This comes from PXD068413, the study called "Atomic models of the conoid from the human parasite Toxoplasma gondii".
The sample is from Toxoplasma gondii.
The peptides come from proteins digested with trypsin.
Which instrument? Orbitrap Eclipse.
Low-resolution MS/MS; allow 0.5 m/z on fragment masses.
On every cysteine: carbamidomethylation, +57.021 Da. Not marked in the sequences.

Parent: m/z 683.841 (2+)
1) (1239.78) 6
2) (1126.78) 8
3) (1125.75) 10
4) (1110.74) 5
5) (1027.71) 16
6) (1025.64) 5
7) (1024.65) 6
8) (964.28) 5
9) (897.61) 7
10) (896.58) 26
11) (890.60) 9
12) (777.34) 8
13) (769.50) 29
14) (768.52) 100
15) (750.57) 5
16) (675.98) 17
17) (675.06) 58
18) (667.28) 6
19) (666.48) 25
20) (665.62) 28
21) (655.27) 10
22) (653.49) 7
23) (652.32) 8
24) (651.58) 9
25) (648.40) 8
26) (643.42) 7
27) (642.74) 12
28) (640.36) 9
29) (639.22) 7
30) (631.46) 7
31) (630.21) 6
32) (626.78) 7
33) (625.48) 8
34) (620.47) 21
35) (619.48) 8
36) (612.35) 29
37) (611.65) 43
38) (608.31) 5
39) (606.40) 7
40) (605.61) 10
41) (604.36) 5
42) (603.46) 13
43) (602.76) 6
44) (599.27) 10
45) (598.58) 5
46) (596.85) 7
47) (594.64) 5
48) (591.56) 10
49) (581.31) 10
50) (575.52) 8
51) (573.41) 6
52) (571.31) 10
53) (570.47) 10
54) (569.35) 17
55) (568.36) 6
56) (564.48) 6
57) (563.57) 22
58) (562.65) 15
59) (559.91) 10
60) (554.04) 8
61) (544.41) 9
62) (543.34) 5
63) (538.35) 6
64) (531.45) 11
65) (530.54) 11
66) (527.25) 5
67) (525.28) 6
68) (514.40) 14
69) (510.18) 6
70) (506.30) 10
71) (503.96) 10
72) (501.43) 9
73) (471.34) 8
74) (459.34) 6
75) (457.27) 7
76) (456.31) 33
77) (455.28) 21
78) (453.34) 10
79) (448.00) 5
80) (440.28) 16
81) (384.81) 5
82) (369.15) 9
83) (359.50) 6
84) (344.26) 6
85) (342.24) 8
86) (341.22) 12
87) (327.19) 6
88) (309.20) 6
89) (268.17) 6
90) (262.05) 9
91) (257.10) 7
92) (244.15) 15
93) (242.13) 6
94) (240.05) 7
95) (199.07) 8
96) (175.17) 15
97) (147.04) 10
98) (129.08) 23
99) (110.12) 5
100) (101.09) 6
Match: GSPTQQPQSPPSR
Probability: 0.99
Modifications: none
Chemical formula: C56H91N19O21
Calculated monoisotopic mass: 1365.6637 Da
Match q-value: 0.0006
Protein match: Uncharacterized protein (TGME49_294970, A0A125YSB8)
Protein's organism: Toxoplasma gondii
Peak identities:
ion	m/z
y1	175.17
y2	262.05
y4	456.31
y5	543.34
y7	768.52
y7^2	384.81
y8	896.58
y9	1024.65
y10	1125.75
y10^2	563.57
y11^2	611.65
b3	242.13
b5	471.34
b6	599.27
y2-18	244.15
y3-18	341.22
y5-18	525.28
y7-18	750.57
b5-18	453.34
b6-18	581.31
parent-18^2	675.06
y4+i	457.27
y7+i	769.50
y8+i	897.61
y10+i	1126.78